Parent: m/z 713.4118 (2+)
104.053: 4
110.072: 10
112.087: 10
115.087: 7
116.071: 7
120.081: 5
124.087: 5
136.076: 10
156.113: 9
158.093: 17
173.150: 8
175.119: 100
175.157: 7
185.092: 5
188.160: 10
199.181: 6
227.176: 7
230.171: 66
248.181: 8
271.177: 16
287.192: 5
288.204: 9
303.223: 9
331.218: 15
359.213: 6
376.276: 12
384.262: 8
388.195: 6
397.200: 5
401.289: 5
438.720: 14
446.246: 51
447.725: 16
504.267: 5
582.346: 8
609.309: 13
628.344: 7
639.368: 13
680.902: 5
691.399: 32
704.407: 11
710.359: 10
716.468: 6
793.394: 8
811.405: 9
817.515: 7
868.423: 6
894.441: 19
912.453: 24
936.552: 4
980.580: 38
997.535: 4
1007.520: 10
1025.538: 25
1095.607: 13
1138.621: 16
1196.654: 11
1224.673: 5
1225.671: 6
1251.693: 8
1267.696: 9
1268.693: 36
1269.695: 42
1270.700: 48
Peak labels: 175.12 = y1 +R, 288.20 = y2 +L, 401.29 = y3 +L, 716.47 = y6 +TTL, 817.52 = y7 +T, 980.58 = y8 +Y, 1095.61 = y9 +D, 331.22 = b1 +[+229.1629]-T, 446.25 = b2 +D, 609.31 = b3 +Y, 710.36 = b4 +T, 811.41 = b5 +T, 912.45 = b6 +T, 1025.54 = b7 +L, 1138.62 = b8 +L, 158.09 = y1-NH3, 271.18 = y2-NH3, 384.26 = y3-NH3, 793.39 = b5-H2O, 894.44 = b6-H2O, 1007.52 = b7-H2O, 303.22 = a1, 704.41 = precursor-H2O++, 199.18 = internal LL-CO, 227.18 = internal LL, 112.09 = imm R-NH3, 136.08 = imm Y, 230.17 = tag ion
Likeliest peptide: [+229.1629]-TDYTTTLLLR (secure)
Mods: a TMT 6/10/11-plex tag on the N-terminus | Monoisotopic mass: 1424.8078 Da | Share of listed intensity explained: 57% | Backbone bonds with an ion: 9 of 9 | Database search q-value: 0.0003 | Source protein: Dedicator of cytokinesis 2 (DOCK2, A0A669DWQ3) | Position in protein: 754-763 | Organism: Oreochromis niloticus | Precursor neutral mass: 1424.809 Da

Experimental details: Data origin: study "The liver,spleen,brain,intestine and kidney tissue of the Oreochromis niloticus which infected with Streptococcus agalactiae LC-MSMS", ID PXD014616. The material is from Oreochromis niloticus niloticus. Tissue lysis in urea/SDS, reduction, alkylation, trypsin digestion, TMT labelling, pooling, high-pH reversed-phase fractionation, then nanoLC C18 with Q Exactive MS/MS (m/z 350-1300). Conditions of this sample: fraction: 5. Proteins were digested with trypsin. Measured on Q Exactive (HCD).